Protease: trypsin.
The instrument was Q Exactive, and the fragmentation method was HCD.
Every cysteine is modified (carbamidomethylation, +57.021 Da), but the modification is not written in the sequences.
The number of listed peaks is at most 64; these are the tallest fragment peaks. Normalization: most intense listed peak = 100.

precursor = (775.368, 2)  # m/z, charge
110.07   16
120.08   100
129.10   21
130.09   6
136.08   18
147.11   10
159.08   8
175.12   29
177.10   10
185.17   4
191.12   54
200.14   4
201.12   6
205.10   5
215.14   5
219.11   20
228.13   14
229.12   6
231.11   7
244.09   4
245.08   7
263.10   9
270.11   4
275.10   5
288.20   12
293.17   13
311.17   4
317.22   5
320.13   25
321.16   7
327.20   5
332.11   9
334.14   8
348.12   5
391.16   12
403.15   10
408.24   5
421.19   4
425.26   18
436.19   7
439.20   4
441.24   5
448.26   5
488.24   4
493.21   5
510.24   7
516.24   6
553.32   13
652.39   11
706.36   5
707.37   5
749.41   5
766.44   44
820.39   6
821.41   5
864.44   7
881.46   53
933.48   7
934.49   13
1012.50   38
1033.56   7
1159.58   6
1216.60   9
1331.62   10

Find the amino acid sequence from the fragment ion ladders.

Precursor (2+) at m/z 775.368: neutral mass 1548.721 Da.

Reading from the C-terminal end, the y series starts at water plus a proton (19.018):
y1 175.12: +156.10 = R
y2 288.20: +113.08 = L/I
y3 425.26: +137.06 = H
y4 553.32: +128.06 = Q
y5 652.39: +99.07 = V
y6 766.44: +114.05 = N
y7 881.46: +115.02 = a mass that would fit D
y8 1012.50: +131.04 = M
y9 1159.58: +147.08 = F
y10 1216.60: +57.02 = G
y11 1331.62: +115.02 = D
Difference between MH+ and the last y ion: 218.11 = a gap that could be A + F

The b ladder begins at 1.007 (a proton) and is read from the N-terminus:
b2 219.11: +218.10 = a gap that could be A + F
b3 334.14: +115.03 = D
b4 391.16: +57.02 = G

Putting the steps together: {218.10}DGFM{115.02}NVQHLR. This is not a full sequence. L stands for leucine or isoleucine, which have the same mass.

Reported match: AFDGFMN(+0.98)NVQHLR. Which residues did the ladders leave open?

AF weighs 218.106, for the gap of 218.10.
N(+0.98) weighs 115.027, for the gap of 115.02.
Peptide mass: 1548.714 Da (calculated).

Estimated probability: 0.99
What each peak is: 175.12 = y1; 288.20 = y2; 425.26 = y3; 553.32 = y4; 652.39 = y5; 766.44 = y6; 881.46 = y7; 441.24 = y7(2+); 1012.50 = y8; 1159.58 = y9; 1216.60 = y10; 1331.62 = y11; 219.11 = b2; 334.14 = b3; 391.16 = b4; 408.24 = y3-17; 749.41 = y6-17; 864.44 = y7-17; 191.12 = a2; 177.10 = int(GF-28); 200.14 = int(VQ-28); 205.10 = int(GF); 228.13 = int(VQ); 263.10 = int(FD); 320.13 = int(FDG); 110.07 = imm H; 120.08 = imm F